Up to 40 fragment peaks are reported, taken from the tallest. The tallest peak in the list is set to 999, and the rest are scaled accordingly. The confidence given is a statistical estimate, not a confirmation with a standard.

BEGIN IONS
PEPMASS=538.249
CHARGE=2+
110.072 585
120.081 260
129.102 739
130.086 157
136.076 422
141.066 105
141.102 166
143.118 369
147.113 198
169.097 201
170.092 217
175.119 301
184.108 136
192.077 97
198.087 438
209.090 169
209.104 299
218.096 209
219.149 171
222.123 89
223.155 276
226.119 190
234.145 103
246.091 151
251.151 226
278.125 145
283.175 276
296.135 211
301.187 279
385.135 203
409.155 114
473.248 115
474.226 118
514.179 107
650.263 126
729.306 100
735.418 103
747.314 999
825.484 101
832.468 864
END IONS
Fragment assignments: 147.113 = y1; 234.145 = y2; 650.263 = y6; 747.314 = y7; 129.102 = y1-H2O; 130.086 = y1-NH3; 729.306 = y7-H2O; 141.066 = b2-H2O; 198.087 = b3-H2O; 385.135 = PGDD internal; 514.179 = PGDDE internal
Best match: GTGIPGDDESK - probable
Modifications: none | Share of listed intensity explained: 32% | Backbone bonds with an ion: 4 of 10 | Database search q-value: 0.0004 | Neutral mass: 1074.483 Da | Order not shown by the fragments: G1-I4, G6-E9

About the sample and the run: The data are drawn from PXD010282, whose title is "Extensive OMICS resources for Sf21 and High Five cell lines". The study covers Spodoptera frugiperda and Trichoplusia ni. Experimental condition: strain: Sf21; material: cells; extract: tryptic peptides, high pH reversed-phase prefractionated; method: MaxQuant Andromeda peak list, HCD FTMS. Enzyme: trypsin. Note that fragments of known charge are reported as if singly charged.